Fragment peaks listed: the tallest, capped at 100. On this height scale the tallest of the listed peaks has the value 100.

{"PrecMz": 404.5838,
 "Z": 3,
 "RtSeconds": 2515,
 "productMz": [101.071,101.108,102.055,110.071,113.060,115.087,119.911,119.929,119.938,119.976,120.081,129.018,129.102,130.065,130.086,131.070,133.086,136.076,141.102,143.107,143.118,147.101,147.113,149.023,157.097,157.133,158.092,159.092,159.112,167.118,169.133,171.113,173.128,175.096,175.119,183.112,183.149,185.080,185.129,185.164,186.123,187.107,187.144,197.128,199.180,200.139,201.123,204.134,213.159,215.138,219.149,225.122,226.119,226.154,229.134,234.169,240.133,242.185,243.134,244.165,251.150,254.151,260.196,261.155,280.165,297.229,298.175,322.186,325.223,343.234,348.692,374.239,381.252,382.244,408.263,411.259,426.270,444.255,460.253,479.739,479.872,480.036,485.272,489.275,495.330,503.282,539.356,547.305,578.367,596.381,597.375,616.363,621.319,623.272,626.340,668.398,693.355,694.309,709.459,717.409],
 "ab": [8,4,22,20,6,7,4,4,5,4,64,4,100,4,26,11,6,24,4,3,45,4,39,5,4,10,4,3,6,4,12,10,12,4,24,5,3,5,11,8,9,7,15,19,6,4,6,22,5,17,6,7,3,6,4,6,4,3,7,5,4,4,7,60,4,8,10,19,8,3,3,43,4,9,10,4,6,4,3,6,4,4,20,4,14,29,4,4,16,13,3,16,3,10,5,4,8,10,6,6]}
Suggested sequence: GIKPVTLELGGK, firm
Mods: none; Molecular formula: C55H98N14O16; Calculated mass: 1210.7285 Da; Matched intensity: 49%; Cleavages seen: 8 of 11; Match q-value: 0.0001; Taxon: Homo sapiens; Measured neutral mass: 1210.730 Da; Residues the ladder does not order: G1-I2, K3-V5
Labelled peaks: 101.108: imm. K, 102.055: imm. E, 129.102: y(1)-H2O, 130.086: y(1)-NH3, 141.102: b(3)-H2O++, 143.118: a(2), 147.113: y(1), 171.113: b(2), 186.123: y(2)-H2O, 187.107: y(2)-NH3, 204.134: y(2), 261.155: y(3), 280.165: internal-PVT-H2O, 298.175: internal-PVT, 325.223: internal-KPV, 374.239: y(4), 411.259: internal-PVTL, 426.270: internal-KPVT, 485.272: y(5)-H2O, 495.330: b(5), 503.282: y(5), 578.367: b(6)-H2O, 596.381: b(6), 616.363: y(6), 709.459: b(7), 717.409: y(7)

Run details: Sample organism: Homo sapiens. Recorded for this sample: extract: RIME chromatin immunoprecipitation. The sample was digested using trypsin. Measured on Q Exactive (HCD).